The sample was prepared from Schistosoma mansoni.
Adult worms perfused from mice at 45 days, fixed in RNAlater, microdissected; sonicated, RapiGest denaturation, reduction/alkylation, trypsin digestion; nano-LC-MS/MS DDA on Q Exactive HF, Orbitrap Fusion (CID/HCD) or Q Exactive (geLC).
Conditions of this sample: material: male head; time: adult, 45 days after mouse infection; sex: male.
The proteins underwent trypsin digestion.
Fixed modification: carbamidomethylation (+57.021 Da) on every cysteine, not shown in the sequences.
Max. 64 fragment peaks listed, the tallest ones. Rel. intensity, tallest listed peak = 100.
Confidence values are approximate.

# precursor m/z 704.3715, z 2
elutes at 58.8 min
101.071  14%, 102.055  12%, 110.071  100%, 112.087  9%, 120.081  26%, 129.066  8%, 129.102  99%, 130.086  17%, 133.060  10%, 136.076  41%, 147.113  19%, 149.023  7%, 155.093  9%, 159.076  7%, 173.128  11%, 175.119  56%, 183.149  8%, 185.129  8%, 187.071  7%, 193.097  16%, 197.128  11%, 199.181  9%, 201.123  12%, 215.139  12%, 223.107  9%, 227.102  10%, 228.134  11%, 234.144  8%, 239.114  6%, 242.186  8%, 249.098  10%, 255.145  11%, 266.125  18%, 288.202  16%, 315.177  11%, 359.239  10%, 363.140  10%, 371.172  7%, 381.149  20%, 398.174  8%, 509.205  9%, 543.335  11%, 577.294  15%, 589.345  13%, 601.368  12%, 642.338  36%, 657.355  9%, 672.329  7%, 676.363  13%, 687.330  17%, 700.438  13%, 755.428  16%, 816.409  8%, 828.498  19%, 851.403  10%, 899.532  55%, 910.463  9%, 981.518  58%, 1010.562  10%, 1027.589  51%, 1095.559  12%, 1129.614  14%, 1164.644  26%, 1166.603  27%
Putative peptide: DQHQAQVIEALR (firm)
Intensity explained: 38%
Bond coverage: 9 of 11
Observed mass: 1406.728 Da
Residues the ladder does not order: D1-Q2, I8-E9
Labelled peaks: 101.071 [imm(Q)], 102.055 [imm(E)], 110.071 [imm(H)], 112.087 [imm(R-NH3)], 175.119 [y1], 288.202 [y2], 359.239 [y3], 363.140 [b3-H2O], 381.149 [b3], 509.205 [b4], 601.368 [y5], 700.438 [y6], 828.498 [y7], 899.532 [y8], 1010.562 [y9-NH3], 1027.589 [y9], 1164.644 [y10]
Probable second peptide in the scan: IKANPEIPICPR/2 at m/z 704.40, with 242.186 [b2], 642.338 [y5], 981.518 [y8], 1095.559 [y9], 1166.603 [y10]